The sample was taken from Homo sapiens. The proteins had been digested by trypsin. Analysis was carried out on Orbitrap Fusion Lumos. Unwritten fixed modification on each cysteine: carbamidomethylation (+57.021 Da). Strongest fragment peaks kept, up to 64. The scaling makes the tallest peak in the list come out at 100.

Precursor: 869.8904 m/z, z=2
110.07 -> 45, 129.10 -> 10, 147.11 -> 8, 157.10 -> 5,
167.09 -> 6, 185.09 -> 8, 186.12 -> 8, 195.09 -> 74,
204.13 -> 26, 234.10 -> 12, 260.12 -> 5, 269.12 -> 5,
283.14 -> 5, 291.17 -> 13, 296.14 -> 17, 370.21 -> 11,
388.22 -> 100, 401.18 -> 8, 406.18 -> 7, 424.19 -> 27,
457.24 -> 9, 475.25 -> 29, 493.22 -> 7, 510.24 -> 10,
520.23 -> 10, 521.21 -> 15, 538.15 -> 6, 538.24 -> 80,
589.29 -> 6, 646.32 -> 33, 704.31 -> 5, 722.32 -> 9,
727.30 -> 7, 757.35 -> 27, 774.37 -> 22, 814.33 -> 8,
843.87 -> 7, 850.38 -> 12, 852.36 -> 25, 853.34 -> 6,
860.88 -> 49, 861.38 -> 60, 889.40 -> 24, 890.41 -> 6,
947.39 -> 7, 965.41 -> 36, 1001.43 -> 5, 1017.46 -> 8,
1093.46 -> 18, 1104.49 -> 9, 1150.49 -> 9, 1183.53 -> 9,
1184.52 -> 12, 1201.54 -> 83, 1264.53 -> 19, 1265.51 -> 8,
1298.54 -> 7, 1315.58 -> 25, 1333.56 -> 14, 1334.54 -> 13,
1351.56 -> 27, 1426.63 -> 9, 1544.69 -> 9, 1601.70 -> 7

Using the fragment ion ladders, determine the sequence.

The precursor's neutral mass is 1737.766 Da, given m/z 869.8904 and charge 2+.

Here is the y series, read from the C-terminus and starting from water plus a proton (19.018):
y1 147.11: +128.09 = K
y2 204.13: +57.02 = G
y3 291.17: +87.04 = S
y4 388.22: +97.05 = P
y5 475.25: +87.03 = S
y6 589.29: +114.04 = N
y7 646.32: +57.03 = G
y8 774.37: +128.05 = Q
y9 889.40: +115.03 = D
y10 1017.46: +128.06 = Q
y11 1104.49: +87.03 = S
y12 1201.54: +97.05 = P
y13 1315.58: +114.04 = N
y15 1544.69: +229.11 = maybe Q + T; order not shown
y16 1601.70: +57.01 = G
From the end of the y ladder to the whole peptide (MH+): 137.07 = H

Start at 1.007 (a proton) and follow the b series from the N-terminus:
b2 195.09: +194.08 = maybe G + H; order not shown
b3 296.14: +101.05 = T
b4 424.19: +128.05 = Q
b5 538.24: +114.05 = N
b7 722.32: +184.08 = maybe P + S; order not shown
b8 850.38: +128.06 = Q
b9 965.41: +115.03 = D
b10 1093.46: +128.05 = Q
b11 1150.49: +57.03 = G
b12 1264.53: +114.04 = N
b13 1351.56: +87.03 = S

The peptide HGTQNPSQDQGNSPSGK is the match, with a theoretical mass of 1737.767 Da.

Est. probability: 99%
Identified fragments:
110.07: H immonium
129.10: y1-H2O
147.11: y1
157.10: int(PS-CO)
167.09: a2
185.09: int(PS)
186.12: y2-H2O
195.09: b2
204.13: y2
291.17: y3
296.14: b3
370.21: y4-H2O
388.22: y4
401.18: int(GTQN)
406.18: b4-H2O
424.19: b4
457.24: y5-H2O
475.25: y5
510.24: a5
520.23: b5-H2O
521.21: b5-NH3
538.24: b5
589.29: y6
646.32: y7
704.31: b7-H2O
722.32: b7
757.35: y8-NH3
774.37: y8
850.38: b8
860.88: prec-H2O(2+)
861.38: prec-NH3(2+)
889.40: y9
947.39: b9-H2O
965.41: b9
1017.46: y10
1093.46: b10
1104.49: y11
1150.49: b11
1183.53: y12-H2O
1184.52: y12-NH3
1201.54: y12
1264.53: b12
1315.58: y13
1333.56: b13-H2O
1334.54: b13-NH3
1351.56: b13
1426.63: y14-NH3
1544.69: y15
1601.70: y16